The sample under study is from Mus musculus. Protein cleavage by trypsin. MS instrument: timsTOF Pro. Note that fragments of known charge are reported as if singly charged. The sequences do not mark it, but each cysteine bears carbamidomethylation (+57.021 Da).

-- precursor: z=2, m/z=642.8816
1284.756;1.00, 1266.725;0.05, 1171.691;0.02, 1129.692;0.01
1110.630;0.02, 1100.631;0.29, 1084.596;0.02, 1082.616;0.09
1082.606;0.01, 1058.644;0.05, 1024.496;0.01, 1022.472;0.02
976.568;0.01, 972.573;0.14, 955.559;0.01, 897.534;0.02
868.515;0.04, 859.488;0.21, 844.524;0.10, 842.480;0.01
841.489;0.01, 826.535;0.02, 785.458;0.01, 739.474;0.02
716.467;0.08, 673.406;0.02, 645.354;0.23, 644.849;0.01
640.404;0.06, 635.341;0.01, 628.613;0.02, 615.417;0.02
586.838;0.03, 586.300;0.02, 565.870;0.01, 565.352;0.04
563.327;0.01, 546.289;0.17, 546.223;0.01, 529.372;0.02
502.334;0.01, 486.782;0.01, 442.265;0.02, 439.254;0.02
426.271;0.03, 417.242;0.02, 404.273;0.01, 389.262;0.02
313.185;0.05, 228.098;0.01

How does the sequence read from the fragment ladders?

The precursor, m/z 642.8816 with charge state 2+, has neutral mass 1283.749 Da.

y series from the C-terminal end, starting value H2O + H+ (19.018):
y 417.242: +398.224 = a gap (residues unknown)
y 546.289: +129.047 = E
y 645.354: +99.065 = V
y 859.488: +214.134 = tentatively L/I + T, order unknown
y 972.573: +113.085 = L/I
y 1100.631: +128.058 = Q
Interval from the last y ion to the full peptide (MH+): 184.12 = tentatively A + L/I, order unknown

Here is the b series, read from the N-terminus and starting from a proton (1.007):
b 313.185: +312.178 = a gap (residues unknown)
b 426.271: +113.086 = L/I
b 640.404: +214.133 = tentatively L/I + T, order unknown
b 739.474: +99.070 = V
b 868.515: +129.041 = E
b 1110.630: +242.115 = tentatively E + L/I, or N + Q, order unknown
Step from the last b ion to MH+ less water: 156.12 = R

Together the steps give [184.12]QL[214.133]VE[242.115]R, with each open stretch written as its mass. Each L may be isoleucine.

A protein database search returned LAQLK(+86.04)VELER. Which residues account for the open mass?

184.12 = LA (calculated 184.121)
214.133 = K(+86.04) (calculated 214.132)
242.115 = LE (calculated 242.127)
The whole peptide comes to 1283.745 Da, against 1283.749 measured.

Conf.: 0.90
Explained peaks: 313.185 (b3), 417.242 (y3), 426.271 (b4), 486.782 (y7(2+)), 546.289 (y4), 640.404 (b5), 645.354 (y5), 739.474 (b6), 841.489 (y6-H2O), 859.488 (y6), 868.515 (b7), 955.559 (y7-NH3), 972.573 (y7), 1082.616 (y8-H2O), 1100.631 (y8), 1110.630 (b9), 1284.756 (parent)